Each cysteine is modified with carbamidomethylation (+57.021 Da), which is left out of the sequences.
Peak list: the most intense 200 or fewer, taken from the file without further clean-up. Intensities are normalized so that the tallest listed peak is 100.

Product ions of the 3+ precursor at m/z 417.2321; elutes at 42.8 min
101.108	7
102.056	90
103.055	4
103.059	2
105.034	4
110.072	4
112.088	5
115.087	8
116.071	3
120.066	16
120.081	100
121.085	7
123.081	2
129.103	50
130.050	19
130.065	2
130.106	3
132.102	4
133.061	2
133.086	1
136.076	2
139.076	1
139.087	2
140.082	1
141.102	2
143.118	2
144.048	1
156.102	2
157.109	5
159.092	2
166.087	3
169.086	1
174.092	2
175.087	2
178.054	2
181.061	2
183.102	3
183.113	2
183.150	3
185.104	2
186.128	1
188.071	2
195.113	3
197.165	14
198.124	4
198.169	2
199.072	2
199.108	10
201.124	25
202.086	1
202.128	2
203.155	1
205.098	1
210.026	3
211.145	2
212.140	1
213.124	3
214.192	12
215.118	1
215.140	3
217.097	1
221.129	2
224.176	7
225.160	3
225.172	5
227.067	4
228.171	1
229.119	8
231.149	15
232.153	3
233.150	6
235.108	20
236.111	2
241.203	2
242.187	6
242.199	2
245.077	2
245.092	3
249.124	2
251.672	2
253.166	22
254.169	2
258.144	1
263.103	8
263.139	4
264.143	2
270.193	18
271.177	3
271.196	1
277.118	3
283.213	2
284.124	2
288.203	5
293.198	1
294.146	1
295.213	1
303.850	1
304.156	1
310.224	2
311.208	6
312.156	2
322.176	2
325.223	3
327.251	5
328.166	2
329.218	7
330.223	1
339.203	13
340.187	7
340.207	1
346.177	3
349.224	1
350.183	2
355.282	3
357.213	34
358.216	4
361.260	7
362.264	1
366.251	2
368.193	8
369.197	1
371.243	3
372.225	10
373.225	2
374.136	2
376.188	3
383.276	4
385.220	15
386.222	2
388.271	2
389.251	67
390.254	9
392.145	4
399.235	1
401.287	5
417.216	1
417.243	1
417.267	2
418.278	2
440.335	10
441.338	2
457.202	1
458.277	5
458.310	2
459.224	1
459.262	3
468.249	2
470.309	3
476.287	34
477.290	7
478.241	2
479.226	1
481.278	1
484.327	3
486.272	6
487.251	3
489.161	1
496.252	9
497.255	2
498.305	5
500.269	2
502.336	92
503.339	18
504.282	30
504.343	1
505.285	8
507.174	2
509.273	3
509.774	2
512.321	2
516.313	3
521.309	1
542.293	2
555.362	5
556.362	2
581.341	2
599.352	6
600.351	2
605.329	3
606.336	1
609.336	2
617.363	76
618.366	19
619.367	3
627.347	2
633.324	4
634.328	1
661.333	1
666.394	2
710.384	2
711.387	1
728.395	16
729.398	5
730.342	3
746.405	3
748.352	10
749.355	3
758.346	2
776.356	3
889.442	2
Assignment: KIDFEDIRLT (99%)
Modifications: none | Molecular formula: C56H92N14O18 | Monoisotopic mass: 1248.6714 Da | Error: +2.5 ppm | Matched intensity: 68% | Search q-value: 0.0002
Interpreted peaks: 120.066 y1+ | 233.150 y2+ | 389.251 y3+ | 502.336 y4+ | 251.672 y4++ | 617.363 y5+ | 746.405 y6+ | 242.187 b2+ | 357.213 b3+ | 504.282 b4+ | 633.324 b5+ | 748.352 b6+ | 509.273 b8++ | 102.056 y1-H2O+ | 215.140 y2-H2O+ | 371.243 y3-H2O+ | 372.225 y3-NH3+ | 484.327 y4-H2O+ | 599.352 y5-H2O+ | 728.395 y6-H2O+ | 224.176 b2-H2O+ | 225.160 b2-NH3+ | 339.203 b3-H2O+ | 340.187 b3-NH3+ | 486.272 b4-H2O+ | 487.251 b4-NH3+ | 730.342 b6-H2O+ | 500.269 b8-H2O++ | 101.108 a1+ | 214.192 a2+ | 329.218 a3+ | 476.287 a4+ | 605.329 a5+ | 201.124 internal ID-CO | 227.067 internal ED-H2O | 229.119 internal ID | 235.108 internal DF-CO | 242.199 internal IR-CO | 245.077 internal ED | 249.124 internal FE-CO | 263.103 internal DF | 270.193 internal IR | 277.118 internal FE | 374.136 internal DFE-H2O | 376.188 internal IDF | 383.276 internal IRL | 385.220 internal DIR | 392.145 internal DFE | 498.305 internal DIRL | 507.174 internal DFED | 112.088 Imm-R-NH3 | 120.081 Imm-F | 103.059 y1-H2O+ isotope | 121.085 Imm-F isotope | 202.128 internal ID-CO isotope | 236.111 internal DF-CO isotope | 271.196 internal IR isotope | 330.223 a3+ isotope | 340.207 b3-H2O+ isotope | 358.216 b3+ isotope | 373.225 y3-NH3+ isotope | 386.222 internal DIR isotope | 390.254 y3+ isotope | 477.290 a4+ isotope | 503.339 y4+ isotope | 504.343 y4+ 2nd isotope | 505.285 b4+ isotope | 509.774 b8++ isotope | 600.351 y5-H2O+ isotope | 606.336 a5+ isotope | 618.366 y5+ isotope | 619.367 y5+ 2nd isotope | 634.328 b5+ isotope | 729.398 y6-H2O+ isotope | 749.355 b6+ isotope

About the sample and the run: Species of origin: Macrostomum lignano. Enzyme: Lys-N. Instrument: Q Exactive, HCD.